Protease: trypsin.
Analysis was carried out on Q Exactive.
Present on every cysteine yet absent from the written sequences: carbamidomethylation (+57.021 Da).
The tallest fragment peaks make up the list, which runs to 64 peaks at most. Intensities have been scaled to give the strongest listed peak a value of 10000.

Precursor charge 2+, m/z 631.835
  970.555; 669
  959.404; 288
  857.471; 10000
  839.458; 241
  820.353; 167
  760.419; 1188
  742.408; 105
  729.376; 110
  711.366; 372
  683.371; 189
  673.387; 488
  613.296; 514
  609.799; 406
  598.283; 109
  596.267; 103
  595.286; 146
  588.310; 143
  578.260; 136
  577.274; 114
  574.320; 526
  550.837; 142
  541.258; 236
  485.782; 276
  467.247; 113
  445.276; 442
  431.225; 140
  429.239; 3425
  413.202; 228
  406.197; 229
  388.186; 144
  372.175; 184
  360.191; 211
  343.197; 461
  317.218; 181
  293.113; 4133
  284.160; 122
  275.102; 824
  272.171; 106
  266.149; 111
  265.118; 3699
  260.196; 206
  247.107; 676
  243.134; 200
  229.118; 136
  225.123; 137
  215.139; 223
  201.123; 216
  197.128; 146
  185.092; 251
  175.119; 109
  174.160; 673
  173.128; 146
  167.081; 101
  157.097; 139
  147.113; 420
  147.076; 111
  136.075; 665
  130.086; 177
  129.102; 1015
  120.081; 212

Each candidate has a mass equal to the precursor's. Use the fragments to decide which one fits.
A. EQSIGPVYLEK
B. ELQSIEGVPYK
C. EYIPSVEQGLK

C
The b and y ions that match come to 2 for A, 2 for B and 13 for C.

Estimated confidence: 99%
Annotated peaks:
m/z 147.113: y(1)
m/z 260.196: y(2)
m/z 317.218: y(3)
m/z 445.276: y(4)
m/z 574.320: y(5)
m/z 673.387: y(6)
m/z 760.419: y(7)
m/z 857.471: y(8)
m/z 429.239: y(8)²⁺
m/z 970.555: y(9)
m/z 485.782: y(9)²⁺
m/z 293.113: b(2)
m/z 406.197: b(3)
m/z 129.102: y(1)-H2O
m/z 130.086: y(1)-NH3
m/z 742.408: y(7)-H2O
m/z 839.458: y(8)-H2O
m/z 275.102: b(2)-H2O
m/z 388.186: b(3)-H2O
m/z 265.118: a(2)
m/z 157.097: internal PS-CO
m/z 167.081: internal PS-H2O
m/z 185.092: internal PS
m/z 201.123: internal VE-CO
m/z 229.118: internal VE
m/z 266.149: internal PSV-H2O
m/z 284.160: internal PSV
m/z 413.202: internal PSVE
m/z 541.258: internal PSVEQ
m/z 598.283: internal PSVEQG
m/z 136.075: immonium Y